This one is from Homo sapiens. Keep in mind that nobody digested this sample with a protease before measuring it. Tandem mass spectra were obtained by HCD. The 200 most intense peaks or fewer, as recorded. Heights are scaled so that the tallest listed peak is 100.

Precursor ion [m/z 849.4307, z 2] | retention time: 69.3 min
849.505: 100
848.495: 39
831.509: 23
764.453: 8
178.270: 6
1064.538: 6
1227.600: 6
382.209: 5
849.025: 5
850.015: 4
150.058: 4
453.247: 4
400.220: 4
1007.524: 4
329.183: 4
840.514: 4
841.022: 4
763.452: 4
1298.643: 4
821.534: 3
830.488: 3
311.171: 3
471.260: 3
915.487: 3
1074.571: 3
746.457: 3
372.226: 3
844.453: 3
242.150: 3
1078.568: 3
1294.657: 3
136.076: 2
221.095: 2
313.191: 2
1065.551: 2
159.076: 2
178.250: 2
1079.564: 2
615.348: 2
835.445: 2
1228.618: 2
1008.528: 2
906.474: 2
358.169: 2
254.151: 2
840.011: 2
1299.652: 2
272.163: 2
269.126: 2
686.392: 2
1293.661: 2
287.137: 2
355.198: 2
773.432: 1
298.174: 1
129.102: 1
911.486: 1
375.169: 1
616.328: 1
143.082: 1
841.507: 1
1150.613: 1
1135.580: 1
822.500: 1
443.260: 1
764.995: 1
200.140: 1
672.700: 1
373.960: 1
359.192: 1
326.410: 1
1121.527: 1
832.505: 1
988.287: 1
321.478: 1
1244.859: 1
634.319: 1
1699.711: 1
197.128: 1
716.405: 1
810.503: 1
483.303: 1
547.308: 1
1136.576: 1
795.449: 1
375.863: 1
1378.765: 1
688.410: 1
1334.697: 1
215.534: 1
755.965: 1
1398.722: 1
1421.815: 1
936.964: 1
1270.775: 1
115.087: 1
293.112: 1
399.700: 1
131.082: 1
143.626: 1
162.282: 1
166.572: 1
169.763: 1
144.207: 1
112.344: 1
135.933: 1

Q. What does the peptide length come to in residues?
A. Residues: 19.

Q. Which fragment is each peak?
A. 150.058 y1 +M, 221.095 y2 +A, 835.445 y9, 906.474 y10 +A, 1007.524 y11 +T, 1064.538 y12 +G, 1227.600 y13 +Y, 1298.643 y14 +A, 159.076 b2 +SA, 272.163 b3 +L, 329.183 b4 +G, 400.220 b5 +A, 471.260 b6 +A, 634.319 b7 +Y, 1078.568 b12, 1135.580 b13 +G, 1293.661 b15 +TG, 254.151 b3-H2O, 311.171 b4-H2O, 382.209 b5-H2O, 453.247 b6-H2O, 131.082 a2, 372.226 a5, 443.260 a6, 242.150 ALG internal, 136.076 Y immonium, 1008.528 y11 isotope, 1065.551 y12 isotope, 1079.564 b12 isotope, 1136.576 b13 isotope, 1299.652 y14 isotope

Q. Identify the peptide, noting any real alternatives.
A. SALGAAYGTAKSGTGIAAM 99%

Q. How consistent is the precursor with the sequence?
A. Expected m/z 849.4300; deviation +0.8 ppm.

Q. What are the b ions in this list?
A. b2, b3, b4, b5, b6, b7, b12, b13 and b15.